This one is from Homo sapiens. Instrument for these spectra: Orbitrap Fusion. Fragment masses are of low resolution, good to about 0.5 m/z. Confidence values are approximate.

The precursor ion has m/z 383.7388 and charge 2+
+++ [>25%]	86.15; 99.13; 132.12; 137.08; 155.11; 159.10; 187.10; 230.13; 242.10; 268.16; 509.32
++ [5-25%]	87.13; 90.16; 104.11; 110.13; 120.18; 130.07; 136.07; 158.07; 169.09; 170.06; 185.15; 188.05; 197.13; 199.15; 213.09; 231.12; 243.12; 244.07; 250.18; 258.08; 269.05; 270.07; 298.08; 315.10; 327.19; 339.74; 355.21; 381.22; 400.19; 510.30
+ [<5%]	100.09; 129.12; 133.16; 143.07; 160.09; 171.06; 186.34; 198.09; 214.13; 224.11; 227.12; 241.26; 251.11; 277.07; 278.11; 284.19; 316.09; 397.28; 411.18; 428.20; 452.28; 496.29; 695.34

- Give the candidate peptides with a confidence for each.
  * AWGALIK[Label:13C(6)15N(2)] [98%]

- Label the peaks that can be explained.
  y1 155.11
y2 268.16
y3 381.22
y4 452.28
y5 509.32
y6 695.34
b2 258.08
b3 315.10
y1-H2O 137.08
y2-H2O 250.18
a2 230.13
immonium L/I 86.15
immonium W 159.10
y5 isotope 510.30

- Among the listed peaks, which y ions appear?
  y1, y2, y3, y4, y5 and y6.

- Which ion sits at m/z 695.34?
  The peak at m/z 695.34 comes from y6, that is, the last 6 residues (WGALIK), charge 1+.